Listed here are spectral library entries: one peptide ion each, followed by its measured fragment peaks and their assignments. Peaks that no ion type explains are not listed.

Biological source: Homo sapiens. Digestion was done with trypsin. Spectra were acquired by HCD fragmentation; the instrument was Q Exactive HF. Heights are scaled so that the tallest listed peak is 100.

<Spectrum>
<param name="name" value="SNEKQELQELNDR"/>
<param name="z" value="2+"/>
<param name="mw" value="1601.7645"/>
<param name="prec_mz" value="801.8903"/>
<mass_to_charge>175.118 202.082 240.135 258.145 314.100 331.125 404.190 442.193 459.223 517.274 569.266 587.277 636.830 646.318 701.344 716.321 774.365 793.388 887.460 1016.501 1127.540 1144.555 1272.651</mass_to_charge>
<h>56 45 46 14 12 37 14 14 12 29 14 30 12 30 12 13 47 30 45 100 24 89 17</h>
<label>"y1" "b2" "int EK-H2O" "int EK" "b3-NH3" "b3" "y3" "b4-NH3" "b4" "y4" "b5-H2O" "b5" "y10++" "y5" "y11++" "b6" "y6" "parent-NH3++" "y7" "y8" "y9-NH3" "y9" "y10"</label>
</Spectrum>
Certainty: 0.99